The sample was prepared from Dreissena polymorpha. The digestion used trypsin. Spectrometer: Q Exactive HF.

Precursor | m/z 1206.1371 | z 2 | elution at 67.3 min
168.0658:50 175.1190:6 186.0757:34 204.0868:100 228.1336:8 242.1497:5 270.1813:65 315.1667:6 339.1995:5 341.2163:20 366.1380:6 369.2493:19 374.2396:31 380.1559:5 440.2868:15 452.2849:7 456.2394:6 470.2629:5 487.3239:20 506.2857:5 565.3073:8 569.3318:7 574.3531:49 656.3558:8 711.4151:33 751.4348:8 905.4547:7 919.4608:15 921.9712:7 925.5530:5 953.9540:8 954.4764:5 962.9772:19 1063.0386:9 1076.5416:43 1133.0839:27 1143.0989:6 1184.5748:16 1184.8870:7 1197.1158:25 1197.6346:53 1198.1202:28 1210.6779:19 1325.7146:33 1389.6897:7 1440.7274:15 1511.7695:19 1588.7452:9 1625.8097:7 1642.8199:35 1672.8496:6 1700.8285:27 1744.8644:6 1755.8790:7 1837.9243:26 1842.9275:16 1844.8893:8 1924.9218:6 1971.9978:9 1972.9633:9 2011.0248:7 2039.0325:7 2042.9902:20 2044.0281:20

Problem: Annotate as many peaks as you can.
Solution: y3 +NIK 374.2396; y4 +L 487.3239; y5 +S 574.3531; y6 +H 711.4151; y8 +TL 925.5530; y10 +RE 1210.6779; y11 +D 1325.7146; y12 +D 1440.7274; y13 +A 1511.7695; y14 +M 1642.8199; y15 +I 1755.8790; y16 +S 1842.9275; y16 2+ 921.9712; y17 +E 1971.9978; y18 +A 2042.9902; b3 +GVI 270.1813; b4 +V 369.2493; b5 +A 440.2868; b6 +E 569.3318; b7 +S 656.3558; b16 1700.8285; b17 +H 1837.9243; b17 2+ 919.4608; b18 +S 1924.9218; b18 2+ 962.9772; b20 2+ +LN 1076.5416; b21 2+ +I 1133.0839; y14-NH3 1625.8097; y19-NH3 2+ 1063.0386; b8-H2O 751.4348; b18-H2O 2+ 953.9540; b18-NH3 2+ 954.4764; a16 1672.8496; prec-H2O 2+ 1197.1158; prec-NH3 2+ 1197.6346; internal-LN 228.1336; internal-SLN 315.1667; internal-LNI 341.2163

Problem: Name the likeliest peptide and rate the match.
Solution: {"GVIVAESIMADDRETLHSLNIK": "99%"}

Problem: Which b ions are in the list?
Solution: b3, b4, b5, b6, b7, b16, b17, b18, b20 and b21.